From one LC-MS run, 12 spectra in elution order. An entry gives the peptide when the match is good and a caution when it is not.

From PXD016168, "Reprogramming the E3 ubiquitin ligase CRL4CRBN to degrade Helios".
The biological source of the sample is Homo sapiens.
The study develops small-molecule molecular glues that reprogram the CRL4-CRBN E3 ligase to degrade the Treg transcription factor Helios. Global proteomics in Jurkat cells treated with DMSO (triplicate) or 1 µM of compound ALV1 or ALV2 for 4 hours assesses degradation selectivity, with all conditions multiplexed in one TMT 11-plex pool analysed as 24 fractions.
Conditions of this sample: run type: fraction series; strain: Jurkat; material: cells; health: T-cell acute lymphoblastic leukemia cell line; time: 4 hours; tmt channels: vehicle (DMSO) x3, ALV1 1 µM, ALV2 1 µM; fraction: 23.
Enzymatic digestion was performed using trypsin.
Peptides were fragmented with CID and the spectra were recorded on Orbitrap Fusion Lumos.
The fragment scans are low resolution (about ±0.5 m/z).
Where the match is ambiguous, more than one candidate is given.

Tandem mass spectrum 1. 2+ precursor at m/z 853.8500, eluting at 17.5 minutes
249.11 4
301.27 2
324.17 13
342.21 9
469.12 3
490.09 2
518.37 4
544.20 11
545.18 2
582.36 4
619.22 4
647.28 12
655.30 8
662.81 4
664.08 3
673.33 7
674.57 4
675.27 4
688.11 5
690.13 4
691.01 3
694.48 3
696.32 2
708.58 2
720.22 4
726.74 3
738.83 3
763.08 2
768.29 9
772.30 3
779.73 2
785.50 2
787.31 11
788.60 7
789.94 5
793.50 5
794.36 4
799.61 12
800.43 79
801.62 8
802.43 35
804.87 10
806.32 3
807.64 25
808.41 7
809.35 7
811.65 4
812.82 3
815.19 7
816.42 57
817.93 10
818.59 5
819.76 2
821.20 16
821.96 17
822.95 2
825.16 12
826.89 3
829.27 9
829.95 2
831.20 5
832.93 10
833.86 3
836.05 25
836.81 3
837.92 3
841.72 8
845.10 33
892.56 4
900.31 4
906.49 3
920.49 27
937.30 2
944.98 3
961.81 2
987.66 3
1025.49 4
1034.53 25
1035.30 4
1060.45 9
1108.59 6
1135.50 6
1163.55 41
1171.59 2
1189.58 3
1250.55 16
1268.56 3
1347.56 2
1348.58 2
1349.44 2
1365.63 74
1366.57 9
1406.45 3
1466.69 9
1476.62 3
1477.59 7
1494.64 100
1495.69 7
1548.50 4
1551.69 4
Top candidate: [+229.1629]-AGC[+57.0215]EC[+57.0215]LNESDEHG
Reliability: near certain
Other possibilities: none
Matched intensity: 51%
Cleavages seen: 11 of 12
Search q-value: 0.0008
Fragment ions:
- b1, 301.27
- y3-H2O, 324.17
- y3, 342.21
- b3, 518.37
- y5, 544.20
- y5 13C, 545.18
- b4, 647.28
- y6-H2O, 655.30
- y6, 673.33
- y11++, 675.27
- y7, 787.31
- b12++, 816.42
- precursor-H2O++, 845.10
- b6, 920.49
- b7, 1034.53
- y9, 1060.45
- b8, 1163.55
- y10, 1189.58
- b9, 1250.55
- b10-H2O, 1347.56
- b10-NH3, 1348.58
- b10, 1365.63
- b10 13C, 1366.57
- y12, 1406.45
- a11, 1466.69
- b11-H2O, 1476.62
- b11-NH3, 1477.59
- b11, 1494.64
- b11 13C, 1495.69

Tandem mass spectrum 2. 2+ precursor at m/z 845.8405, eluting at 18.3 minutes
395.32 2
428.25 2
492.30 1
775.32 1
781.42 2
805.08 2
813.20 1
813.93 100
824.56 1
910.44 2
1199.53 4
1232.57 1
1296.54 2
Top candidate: [+229.1629]-M[+15.9949]DC[+57.0215]Q[+0.9840]EC[+57.0215]PEGYR
Reliability: very likely
Other possibilities: none
Matched intensity: 6%
Cleavages seen: 2 of 10
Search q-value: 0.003
Fragment ions:
- y3, 395.32
- b2, 492.30
- y9, 1199.53

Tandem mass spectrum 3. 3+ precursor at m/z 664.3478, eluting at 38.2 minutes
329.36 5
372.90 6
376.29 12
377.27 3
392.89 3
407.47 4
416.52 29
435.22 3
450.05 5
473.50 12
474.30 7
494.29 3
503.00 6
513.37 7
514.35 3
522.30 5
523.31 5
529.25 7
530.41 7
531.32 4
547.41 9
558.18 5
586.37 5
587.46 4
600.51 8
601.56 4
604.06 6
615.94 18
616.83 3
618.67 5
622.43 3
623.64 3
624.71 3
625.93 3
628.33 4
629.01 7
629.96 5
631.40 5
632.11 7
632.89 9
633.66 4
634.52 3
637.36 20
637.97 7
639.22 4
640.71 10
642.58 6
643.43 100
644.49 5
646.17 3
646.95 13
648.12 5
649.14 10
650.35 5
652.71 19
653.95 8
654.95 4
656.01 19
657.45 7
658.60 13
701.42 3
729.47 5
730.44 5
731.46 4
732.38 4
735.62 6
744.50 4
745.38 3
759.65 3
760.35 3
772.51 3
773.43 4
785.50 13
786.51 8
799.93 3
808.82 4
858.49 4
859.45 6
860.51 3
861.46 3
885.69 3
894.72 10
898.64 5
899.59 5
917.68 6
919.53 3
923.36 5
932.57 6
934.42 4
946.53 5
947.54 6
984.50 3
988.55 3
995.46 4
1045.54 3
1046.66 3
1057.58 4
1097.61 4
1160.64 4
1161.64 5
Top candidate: [+229.1629]-QDLAQLM[+15.9949]N[+0.9840]SSGSHK[+229.1629]
Reliability: very likely
Other possibilities: none
Matched intensity: 19%
Cleavages seen: 9 of 13
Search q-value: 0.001
Fragment ions:
- y1, 376.29
- y1 13C, 377.27
- y6++, 416.52
- y2, 513.37
- y8++, 547.41
- b3, 586.37
- y3, 600.51
- y3 13C, 601.56
- precursor-H2O+++, 658.60
- y5, 744.50
- b5, 785.50
- b5 13C, 786.51
- b6, 898.64
- y7, 946.53
- b7, 1045.54
- b8, 1160.64

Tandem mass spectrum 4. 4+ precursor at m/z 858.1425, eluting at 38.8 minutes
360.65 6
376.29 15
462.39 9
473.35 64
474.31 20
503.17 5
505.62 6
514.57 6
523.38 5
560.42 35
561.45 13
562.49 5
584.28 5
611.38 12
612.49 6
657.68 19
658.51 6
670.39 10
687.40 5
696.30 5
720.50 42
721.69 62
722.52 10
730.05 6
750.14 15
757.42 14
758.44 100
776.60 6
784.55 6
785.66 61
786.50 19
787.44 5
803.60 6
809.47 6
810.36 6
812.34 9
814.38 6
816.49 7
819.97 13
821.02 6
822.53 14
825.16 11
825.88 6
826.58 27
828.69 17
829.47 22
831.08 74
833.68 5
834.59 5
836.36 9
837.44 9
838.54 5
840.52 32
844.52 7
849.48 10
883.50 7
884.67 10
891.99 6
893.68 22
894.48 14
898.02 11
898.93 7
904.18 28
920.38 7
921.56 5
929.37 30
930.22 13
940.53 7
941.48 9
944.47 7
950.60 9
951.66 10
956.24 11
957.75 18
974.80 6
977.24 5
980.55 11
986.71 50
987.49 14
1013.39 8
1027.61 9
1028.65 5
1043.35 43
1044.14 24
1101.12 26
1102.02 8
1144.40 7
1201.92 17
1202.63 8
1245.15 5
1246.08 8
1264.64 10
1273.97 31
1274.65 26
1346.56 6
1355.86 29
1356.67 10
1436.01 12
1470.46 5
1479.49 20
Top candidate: [+229.1629]-ASHPTAESSSEQ[+0.9840]GASEADIDSDSGYC[+57.0215]SPK[+229.1629]
Reliability: toss-up
Other possibilities: [+229.1629]-ASHPTAESSSEQGASEADIDSDSGYC[+57.0215]SPK[+229.1629] selected as M+1, long shot
The extra dalton could be deamidation or an isotope peak.
Fragment ions under the best match:
- y1, 376.29
- b7++, 462.39
- y2, 473.35
- y2 13C, 474.31
- y3, 560.42
- y3 13C, 561.45
- b11++, 657.68
- y4, 720.50
- b12++, 721.69
- b14++, 785.66
- y13++, 822.53
- b15++, 829.47
- y5, 883.50
- b17++, 929.37
- y6, 940.53
- y7, 1027.61
- y7 13C, 1028.65
- b19++, 1043.35
- b20++, 1101.12
- b24++, 1273.97
- b25++, 1355.86
- b26++, 1436.01
- b27++, 1479.49

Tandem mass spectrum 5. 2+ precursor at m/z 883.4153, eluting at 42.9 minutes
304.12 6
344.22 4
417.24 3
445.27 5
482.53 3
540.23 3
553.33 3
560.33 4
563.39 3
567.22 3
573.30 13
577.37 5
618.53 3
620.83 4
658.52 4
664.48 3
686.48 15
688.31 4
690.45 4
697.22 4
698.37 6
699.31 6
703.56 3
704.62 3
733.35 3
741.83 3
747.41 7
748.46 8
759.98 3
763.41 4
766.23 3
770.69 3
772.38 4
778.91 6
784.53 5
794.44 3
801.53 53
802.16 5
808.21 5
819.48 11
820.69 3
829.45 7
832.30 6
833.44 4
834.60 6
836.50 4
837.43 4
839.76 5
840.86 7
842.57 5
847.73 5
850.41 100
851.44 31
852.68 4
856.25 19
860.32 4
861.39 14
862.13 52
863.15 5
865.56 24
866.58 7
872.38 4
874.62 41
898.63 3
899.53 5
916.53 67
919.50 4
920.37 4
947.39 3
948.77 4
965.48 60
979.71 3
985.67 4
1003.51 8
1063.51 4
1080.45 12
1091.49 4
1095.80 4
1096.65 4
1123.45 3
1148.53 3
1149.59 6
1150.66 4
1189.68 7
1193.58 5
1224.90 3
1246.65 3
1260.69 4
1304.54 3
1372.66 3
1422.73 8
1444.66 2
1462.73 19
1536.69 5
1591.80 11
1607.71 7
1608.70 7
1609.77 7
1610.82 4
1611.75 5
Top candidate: [+229.1629]-NTQIDN[+0.9840]SWGSEER
Reliability: near certain
Other possibilities: none
Matched intensity: 55%
Cleavages seen: 11 of 12
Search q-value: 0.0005
Fragment ions:
- b1, 344.22
- b2, 445.27
- y5-NH3, 560.33
- b3, 573.30
- y5, 577.37
- a4, 658.52
- b4, 686.48
- y6, 763.41
- b5-NH3, 784.53
- b5, 801.53
- y7, 850.41
- y7 13C, 851.44
- precursor-H2O++, 874.62
- b6-NH3, 899.53
- b6, 916.53
- y8-H2O, 947.39
- y8, 965.48
- b7, 1003.51
- y9-NH3, 1063.51
- y9, 1080.45
- b8, 1189.68
- y10, 1193.58
- b9, 1246.65
- y12, 1422.73
- b11-H2O, 1444.66
- b11, 1462.73
- b12, 1591.80

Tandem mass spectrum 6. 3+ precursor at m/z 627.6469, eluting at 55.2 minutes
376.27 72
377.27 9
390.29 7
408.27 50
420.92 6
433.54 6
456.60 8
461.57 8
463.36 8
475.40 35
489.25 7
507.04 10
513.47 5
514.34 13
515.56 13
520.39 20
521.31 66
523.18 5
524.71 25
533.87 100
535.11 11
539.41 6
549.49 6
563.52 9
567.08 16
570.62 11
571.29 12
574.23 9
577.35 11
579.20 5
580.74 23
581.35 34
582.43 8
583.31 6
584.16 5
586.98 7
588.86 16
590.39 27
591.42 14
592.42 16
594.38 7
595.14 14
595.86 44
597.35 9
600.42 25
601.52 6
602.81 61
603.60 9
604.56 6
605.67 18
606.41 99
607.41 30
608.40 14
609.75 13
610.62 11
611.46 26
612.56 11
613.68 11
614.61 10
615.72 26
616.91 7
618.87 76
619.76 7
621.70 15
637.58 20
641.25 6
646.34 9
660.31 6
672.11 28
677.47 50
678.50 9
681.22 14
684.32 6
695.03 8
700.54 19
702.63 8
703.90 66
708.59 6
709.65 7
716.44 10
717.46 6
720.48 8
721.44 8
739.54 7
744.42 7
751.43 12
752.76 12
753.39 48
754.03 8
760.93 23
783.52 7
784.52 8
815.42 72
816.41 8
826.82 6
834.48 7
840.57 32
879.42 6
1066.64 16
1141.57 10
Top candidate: [+229.1629]-M[+15.9949]HWDPEYSDVK[+229.1629]
Reliability: near certain
Other possibilities: none
Matched intensity: 39%
Cleavages seen: 7 of 10
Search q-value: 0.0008
Fragment ions:
- y1, 376.27
- b4++, 408.27
- y5++, 420.92
- y2, 475.40
- b2, 514.34
- b6++, 521.31
- y7++, 533.87
- y3, 590.39
- b7++, 602.81
- precursor-H2O+++, 621.70
- b8++, 646.34
- y4, 677.47
- y4 13C, 678.50
- y9++, 684.32
- b9-H2O++, 695.03
- b9++, 703.90
- b4, 815.42
- b4 13C, 816.41
- y5, 840.57
- y7, 1066.64

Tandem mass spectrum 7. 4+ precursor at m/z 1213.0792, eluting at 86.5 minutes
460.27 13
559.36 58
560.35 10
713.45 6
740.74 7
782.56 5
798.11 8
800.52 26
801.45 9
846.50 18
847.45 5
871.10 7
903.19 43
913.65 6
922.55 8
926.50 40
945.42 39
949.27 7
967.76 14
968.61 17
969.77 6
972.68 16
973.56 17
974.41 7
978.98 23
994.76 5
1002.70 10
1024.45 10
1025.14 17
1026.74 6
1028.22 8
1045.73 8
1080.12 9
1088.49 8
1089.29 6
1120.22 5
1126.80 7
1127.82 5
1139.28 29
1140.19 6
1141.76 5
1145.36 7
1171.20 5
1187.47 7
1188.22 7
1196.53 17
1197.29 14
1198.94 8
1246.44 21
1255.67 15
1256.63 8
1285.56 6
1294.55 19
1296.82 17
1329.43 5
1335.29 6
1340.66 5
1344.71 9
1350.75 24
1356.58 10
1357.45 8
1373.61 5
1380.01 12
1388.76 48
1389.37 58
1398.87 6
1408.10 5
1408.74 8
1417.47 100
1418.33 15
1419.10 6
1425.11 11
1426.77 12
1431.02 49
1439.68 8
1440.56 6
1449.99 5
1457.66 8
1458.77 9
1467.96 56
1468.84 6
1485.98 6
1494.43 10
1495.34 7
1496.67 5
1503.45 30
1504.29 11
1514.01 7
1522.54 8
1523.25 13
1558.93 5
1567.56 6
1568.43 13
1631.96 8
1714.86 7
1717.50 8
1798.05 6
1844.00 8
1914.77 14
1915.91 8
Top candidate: [+229.1629]-TEVPGSPAGTEGNC[+57.0215]QEATGPSTVDTQNEPLDM[+15.9949]K[+229.1629]EPDEEK[+229.1629] selected as M+1
Reliability: very likely
Other possibilities: none
Matched intensity: 61%
Cleavages seen: 21 of 38
Fragment ions:
- b2, 460.27
- b3, 559.36
- b3 13C, 560.35
- b5, 713.45
- b6-H2O, 782.56
- y9++, 798.11
- b6, 800.52
- b6 13C, 801.45
- y5, 846.50
- y5 13C, 847.45
- y11++, 903.19
- y20+++, 926.50
- y21+++, 945.42
- y12++, 967.76
- b8, 968.61
- b8 13C, 969.77
- y22+++, 978.98
- y23+++, 1002.70
- b19-H2O++, 1028.22
- y24+++, 1045.73
- b21-H2O++, 1120.22
- y15++, 1139.28
- y16++, 1196.53
- y17++, 1246.44
- b11, 1255.67
- b11 13C, 1256.63
- y31+++ or b12-H2O, 1294.55
- y18++, 1296.82
- y20++, 1388.76
- y21++, 1417.47
- b13, 1426.77
- y36+++, 1431.02
- y22++, 1467.96
- y23-H2O++, 1494.43
- y23++, 1503.45
- y25++, 1631.96
- b15, 1714.86
- b16, 1844.00
- b17, 1914.77
- b17 13C, 1915.91

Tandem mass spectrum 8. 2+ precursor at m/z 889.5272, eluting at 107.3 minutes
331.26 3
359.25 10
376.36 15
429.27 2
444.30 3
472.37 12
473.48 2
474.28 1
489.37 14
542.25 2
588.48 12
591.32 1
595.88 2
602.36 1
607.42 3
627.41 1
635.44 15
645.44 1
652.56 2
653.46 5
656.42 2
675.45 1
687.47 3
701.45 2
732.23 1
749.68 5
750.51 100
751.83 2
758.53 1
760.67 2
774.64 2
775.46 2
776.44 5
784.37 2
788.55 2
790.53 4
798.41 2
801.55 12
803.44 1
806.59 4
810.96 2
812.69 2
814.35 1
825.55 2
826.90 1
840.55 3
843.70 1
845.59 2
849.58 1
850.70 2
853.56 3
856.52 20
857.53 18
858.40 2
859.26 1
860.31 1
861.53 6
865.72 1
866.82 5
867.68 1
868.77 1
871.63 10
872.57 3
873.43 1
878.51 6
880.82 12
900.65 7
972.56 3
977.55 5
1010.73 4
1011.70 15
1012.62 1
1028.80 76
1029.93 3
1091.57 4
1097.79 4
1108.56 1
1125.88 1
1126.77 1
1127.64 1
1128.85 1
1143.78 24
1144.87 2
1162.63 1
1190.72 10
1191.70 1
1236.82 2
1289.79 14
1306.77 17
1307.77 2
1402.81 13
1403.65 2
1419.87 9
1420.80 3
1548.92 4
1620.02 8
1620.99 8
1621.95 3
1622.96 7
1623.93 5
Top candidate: [+229.1629]-EIYN[+0.9840]QVNVVLK[+229.1629]
Reliability: very likely
Other possibilities: [+229.1629]-EIYNQ[+0.9840]VNVVLK[+229.1629], long shot
Positional isomers that this scan does not fully resolve.
Matched intensity: 69%
Cleavages seen: 10 of 10
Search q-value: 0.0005
Fragment ions under the best match:
- a1, 331.26
- b1, 359.25
- y1, 376.36
- a2, 444.30
- b2, 472.37
- b2 13C, 473.48
- y2, 489.37
- y3, 588.48
- a3, 607.42
- b3, 635.44
- y4, 687.47
- b4, 750.51
- y5, 801.55
- b5-NH3, 861.53
- b5, 878.51
- precursor-H2O++, 880.82
- y6, 900.65
- b6, 977.55
- y7-H2O, 1010.73
- y7-NH3, 1011.70
- y7-NH3 13C, 1012.62
- y7, 1028.80
- y7 13C, 1029.93
- b7, 1091.57
- y8, 1143.78
- y8 13C, 1144.87
- b8, 1190.72
- b8 13C, 1191.70
- b9, 1289.79
- y9, 1306.77
- y9 13C, 1307.77
- b10, 1402.81
- b10 13C, 1403.65
- y10, 1419.87
- y10 13C, 1420.80

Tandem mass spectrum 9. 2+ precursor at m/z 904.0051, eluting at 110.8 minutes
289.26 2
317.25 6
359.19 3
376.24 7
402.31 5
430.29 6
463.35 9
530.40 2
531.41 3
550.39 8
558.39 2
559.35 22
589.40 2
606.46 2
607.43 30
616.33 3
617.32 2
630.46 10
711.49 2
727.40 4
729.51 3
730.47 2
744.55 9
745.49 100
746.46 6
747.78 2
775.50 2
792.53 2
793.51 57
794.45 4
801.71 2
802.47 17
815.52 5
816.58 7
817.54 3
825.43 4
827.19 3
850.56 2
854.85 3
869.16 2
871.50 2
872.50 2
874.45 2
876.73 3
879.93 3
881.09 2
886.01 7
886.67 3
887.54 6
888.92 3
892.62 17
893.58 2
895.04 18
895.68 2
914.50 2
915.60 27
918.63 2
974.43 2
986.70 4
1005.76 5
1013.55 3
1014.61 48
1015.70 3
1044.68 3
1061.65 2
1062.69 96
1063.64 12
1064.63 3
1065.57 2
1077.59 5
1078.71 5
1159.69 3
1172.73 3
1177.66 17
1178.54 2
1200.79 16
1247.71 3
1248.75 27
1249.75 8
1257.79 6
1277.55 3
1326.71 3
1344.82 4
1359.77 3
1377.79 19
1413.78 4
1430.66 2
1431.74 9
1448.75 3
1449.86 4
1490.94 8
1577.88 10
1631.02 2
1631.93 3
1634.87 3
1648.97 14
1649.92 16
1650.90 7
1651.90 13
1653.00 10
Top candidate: [+229.1629]-SIQ[+0.9840]ADGLVWGSSK[+229.1629]
Reliability: near certain
Other possibilities: none
Matched intensity: 76%
Cleavages seen: 12 of 12
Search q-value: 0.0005
Fragment ions:
- a1, 289.26
- b1, 317.25
- y1, 376.24
- a2, 402.31
- b2, 430.29
- y2, 463.35
- a3, 531.41
- y3, 550.39
- b3, 559.35
- y4, 607.43
- b4, 630.46
- b5-H2O, 727.40
- b5, 745.49
- b5 13C, 746.46
- y5-H2O, 775.50
- y5, 793.51
- y5 13C, 794.45
- b6, 802.47
- a7, 887.54
- y6, 892.62
- y6 13C, 893.58
- precursor-H2O++, 895.04
- b7, 915.60
- y7, 1005.76
- b8, 1014.61
- b8 13C, 1015.70
- y8-H2O, 1044.68
- y8, 1062.69
- y8 13C, 1063.64
- y9-H2O, 1159.69
- a9, 1172.73
- y9, 1177.66
- y9 13C, 1178.54
- b9, 1200.79
- y10, 1248.75
- y10 13C, 1249.75
- b10, 1257.79
- b11-H2O, 1326.71
- b11, 1344.82
- y11-H2O, 1359.77
- y11, 1377.79
- b12-H2O, 1413.78
- b12, 1431.74
- y12, 1490.94

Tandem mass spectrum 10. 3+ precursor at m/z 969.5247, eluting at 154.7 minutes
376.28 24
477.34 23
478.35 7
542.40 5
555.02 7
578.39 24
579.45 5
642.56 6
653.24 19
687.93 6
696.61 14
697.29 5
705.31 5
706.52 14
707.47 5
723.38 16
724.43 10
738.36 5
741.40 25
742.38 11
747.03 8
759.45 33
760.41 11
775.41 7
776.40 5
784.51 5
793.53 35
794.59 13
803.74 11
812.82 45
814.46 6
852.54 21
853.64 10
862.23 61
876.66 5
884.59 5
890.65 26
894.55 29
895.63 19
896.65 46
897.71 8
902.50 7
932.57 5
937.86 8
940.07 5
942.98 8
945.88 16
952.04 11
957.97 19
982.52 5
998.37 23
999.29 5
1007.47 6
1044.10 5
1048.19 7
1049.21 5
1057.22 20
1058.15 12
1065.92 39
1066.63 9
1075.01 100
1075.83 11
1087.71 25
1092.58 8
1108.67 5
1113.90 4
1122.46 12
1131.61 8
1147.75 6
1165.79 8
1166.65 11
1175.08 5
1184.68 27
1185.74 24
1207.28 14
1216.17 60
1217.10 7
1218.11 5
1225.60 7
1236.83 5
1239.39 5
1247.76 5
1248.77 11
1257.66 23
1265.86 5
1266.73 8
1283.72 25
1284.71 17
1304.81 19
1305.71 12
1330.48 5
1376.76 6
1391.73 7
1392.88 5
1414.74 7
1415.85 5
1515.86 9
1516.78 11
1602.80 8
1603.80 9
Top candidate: TTPSATSLPQTVVMTSPVTLTSQTTK[+229.1629]
Reliability: near certain
Other possibilities: none
Matched intensity: 51%
Cleavages seen: 13 of 25
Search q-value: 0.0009
Fragment ions:
- y1, 376.28
- y2, 477.34
- y2 13C, 478.35
- y8++, 555.02
- y3, 578.39
- y3 13C, 579.45
- b13++, 642.56
- y11++, 696.61
- y4, 706.52
- y4 13C, 707.47
- b8-H2O, 741.40
- b8-H2O 13C, 742.38
- y12++, 747.03
- b8, 759.45
- b8 13C, 760.41
- y5-H2O, 775.41
- y5, 793.53
- y5 13C, 794.59
- y13++, 812.82
- y14++, 862.23
- y6, 894.55
- y6 13C, 895.63
- y18++, 1075.01
- y8, 1108.67
- b12-H2O, 1166.65
- b12, 1184.68
- b12 13C, 1185.74
- b13, 1283.72
- b13 13C, 1284.71
- y10, 1304.81
- y10 13C, 1305.71
- y11, 1391.73
- y11 13C, 1392.88
- b14, 1414.74
- b14 13C, 1415.85
- b15, 1515.86
- b16, 1602.80
- b16 13C, 1603.80

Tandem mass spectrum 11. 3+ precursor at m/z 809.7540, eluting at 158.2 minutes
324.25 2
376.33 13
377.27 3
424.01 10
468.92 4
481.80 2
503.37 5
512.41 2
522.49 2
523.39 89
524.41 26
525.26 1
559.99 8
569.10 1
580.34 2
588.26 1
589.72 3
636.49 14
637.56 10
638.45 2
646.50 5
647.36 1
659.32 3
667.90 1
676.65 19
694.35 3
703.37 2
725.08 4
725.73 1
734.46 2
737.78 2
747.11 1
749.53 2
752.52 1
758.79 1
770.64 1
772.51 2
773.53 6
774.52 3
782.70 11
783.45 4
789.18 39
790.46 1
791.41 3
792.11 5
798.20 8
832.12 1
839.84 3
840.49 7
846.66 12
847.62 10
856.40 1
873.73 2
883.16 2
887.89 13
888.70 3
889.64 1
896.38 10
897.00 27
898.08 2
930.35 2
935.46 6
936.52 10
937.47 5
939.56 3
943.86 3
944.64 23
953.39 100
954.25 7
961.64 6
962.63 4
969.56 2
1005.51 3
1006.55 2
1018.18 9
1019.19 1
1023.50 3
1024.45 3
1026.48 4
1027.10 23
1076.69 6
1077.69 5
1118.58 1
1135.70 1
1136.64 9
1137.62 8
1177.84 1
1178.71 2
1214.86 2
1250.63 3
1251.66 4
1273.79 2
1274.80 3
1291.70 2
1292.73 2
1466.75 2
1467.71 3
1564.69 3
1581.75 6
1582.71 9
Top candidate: [+229.1629]-N[+0.9840]DQANYSLNTDDPLIFK[+229.1629]
Reliability: toss-up
Other possibilities: [+229.1629]-NDQ[+0.9840]ANYSLNTDDPLIFK[+229.1629], long shot
Positional isomers that this scan does not fully resolve.
Fragment ions under the best match:
- y1, 376.33
- y1 13C, 377.27
- y5++, 424.01
- y2, 523.39
- y2 13C, 524.41
- b8-H2O++, 559.99
- y3, 636.49
- y9++, 646.50
- b4, 659.32
- b10++, 676.65
- b11-H2O++, 725.08
- y4, 749.53
- b5, 773.53
- b5 13C, 774.52
- b12-H2O++, 782.70
- b12++, 791.41
- b13++, 839.84
- y5, 846.66
- b14-H2O++ or b14-NH3++, 887.89
- b14++, 896.38
- b6, 936.52
- b6 13C, 937.47
- y6-NH3, 944.64
- b15++, 953.39
- y6, 961.64
- y6 13C, 962.63
- b7-H2O, 1005.51
- b7-H2O 13C, 1006.55
- b7, 1023.50
- b16++, 1026.48
- y7, 1076.69
- b8, 1136.64
- b8 13C, 1137.62
- b9, 1250.63
- y9-H2O, 1273.79
- y9-NH3, 1274.80
- y9, 1291.70
- y9 13C, 1292.73
- b11, 1466.75
- b12-NH3, 1564.69
- b12, 1581.75

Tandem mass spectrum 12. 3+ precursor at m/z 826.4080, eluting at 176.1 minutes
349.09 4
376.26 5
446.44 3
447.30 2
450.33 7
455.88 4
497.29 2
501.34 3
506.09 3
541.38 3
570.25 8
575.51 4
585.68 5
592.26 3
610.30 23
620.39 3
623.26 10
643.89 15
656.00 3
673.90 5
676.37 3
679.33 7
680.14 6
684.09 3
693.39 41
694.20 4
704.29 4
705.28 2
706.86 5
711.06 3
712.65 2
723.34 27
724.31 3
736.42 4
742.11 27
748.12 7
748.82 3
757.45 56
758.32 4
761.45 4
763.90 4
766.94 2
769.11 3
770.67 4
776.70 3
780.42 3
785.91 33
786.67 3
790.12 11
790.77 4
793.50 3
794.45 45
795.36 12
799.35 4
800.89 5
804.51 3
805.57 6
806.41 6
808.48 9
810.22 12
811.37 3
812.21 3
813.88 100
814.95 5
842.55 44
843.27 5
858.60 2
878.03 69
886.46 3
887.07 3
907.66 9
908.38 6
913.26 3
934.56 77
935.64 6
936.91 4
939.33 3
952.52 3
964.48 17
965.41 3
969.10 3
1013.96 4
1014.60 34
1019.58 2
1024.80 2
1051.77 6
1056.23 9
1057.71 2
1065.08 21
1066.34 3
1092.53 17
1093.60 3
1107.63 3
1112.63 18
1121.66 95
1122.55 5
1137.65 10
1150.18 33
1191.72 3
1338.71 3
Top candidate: [+229.1629]-NDLNHSTQFVQGLALC[+57.0215]TLGC[+57.0215]
Reliability: near certain
Other possibilities: none
Matched intensity: 63%
Cleavages seen: 12 of 19
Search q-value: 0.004
Fragment ions:
- y4, 450.33
- y5-H2O, 592.26
- y5, 610.30
- b9++, 643.89
- b10++, 693.39
- y6, 723.34
- y6 13C, 724.31
- b11++, 757.45
- b12++, 785.91
- y7, 794.45
- y7 13C, 795.36
- b13++, 842.55
- b14++, 878.03
- y8, 907.66
- b15++, 934.56
- y9, 964.48
- y9 13C, 965.41
- b16++, 1014.60
- b17-H2O++, 1056.23
- b17++, 1065.08
- y10, 1092.53
- y10 13C, 1093.60
- b18-H2O++, 1112.63
- b18++, 1121.66
- b19++, 1150.18
- y11, 1191.72
- y12, 1338.71